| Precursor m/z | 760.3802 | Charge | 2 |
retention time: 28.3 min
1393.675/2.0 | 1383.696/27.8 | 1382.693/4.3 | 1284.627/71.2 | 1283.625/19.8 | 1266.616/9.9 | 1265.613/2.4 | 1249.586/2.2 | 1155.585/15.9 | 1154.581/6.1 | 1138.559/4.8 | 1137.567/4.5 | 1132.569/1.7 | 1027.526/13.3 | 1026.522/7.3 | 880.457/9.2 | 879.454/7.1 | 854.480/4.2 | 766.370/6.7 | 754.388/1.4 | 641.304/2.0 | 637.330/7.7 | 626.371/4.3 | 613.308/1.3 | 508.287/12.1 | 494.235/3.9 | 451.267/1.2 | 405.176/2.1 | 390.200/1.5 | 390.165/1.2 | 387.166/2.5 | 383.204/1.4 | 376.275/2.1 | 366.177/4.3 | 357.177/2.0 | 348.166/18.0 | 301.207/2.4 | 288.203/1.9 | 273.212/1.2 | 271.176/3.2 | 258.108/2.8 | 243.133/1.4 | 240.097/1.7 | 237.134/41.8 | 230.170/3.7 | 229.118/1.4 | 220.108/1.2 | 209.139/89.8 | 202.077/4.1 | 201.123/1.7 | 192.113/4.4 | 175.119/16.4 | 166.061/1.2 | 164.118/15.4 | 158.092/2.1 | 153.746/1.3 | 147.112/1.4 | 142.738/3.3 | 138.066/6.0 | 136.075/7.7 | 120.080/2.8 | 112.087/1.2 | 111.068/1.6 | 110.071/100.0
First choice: HVEQFLEEGYLR (prob. 0.50); else HVEQFIEEGYLR (prob. 0.50)
I/L variants: identical fragment masses.
Neutral mass: 1518.746 Da
Assigned peaks under the best match: 110.07 immonium H; 112.09 immonium R-NH3; 120.08 immonium F; 136.08 immonium Y; 158.09 y1-NH3; 175.12 y1; 201.12 int VE-CO; 209.14 a2; 229.12 int VE; 237.13 b2; 240.10 int EQ-H2O; 243.13 int LE; 258.11 int EQ; 271.18 y2-NH3; 288.20 y2; 348.17 b3-H2O; 357.18 int VEQ; 366.18 b3; 387.17 int EQF-H2O; 390.20 int FLE; 405.18 int EQF; 451.27 y3; 494.24 b4; 508.29 y4; 613.31 a5; 637.33 y5; 641.30 b5; 754.39 b6; 766.37 y6; 879.45 y7; 1026.52 y8; 1154.58 y9; 1265.61 y10-H2O; 1283.63 y10; 1382.69 y11

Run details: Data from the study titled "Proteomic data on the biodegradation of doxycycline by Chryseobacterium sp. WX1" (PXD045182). Organism: Chryseobacterium sp. P567. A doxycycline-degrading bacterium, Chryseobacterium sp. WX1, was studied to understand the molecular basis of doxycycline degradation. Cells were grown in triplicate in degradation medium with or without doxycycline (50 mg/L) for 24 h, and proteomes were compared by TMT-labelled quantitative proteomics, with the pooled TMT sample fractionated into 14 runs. Experimental condition: strain: WX1; material: cells; time: 24 h; medium: doxycycline degradation medium. The protein sample was treated with trypsin for digestion. The instrument in this experiment was Orbitrap Exploris 480; ions were fragmented by HCD.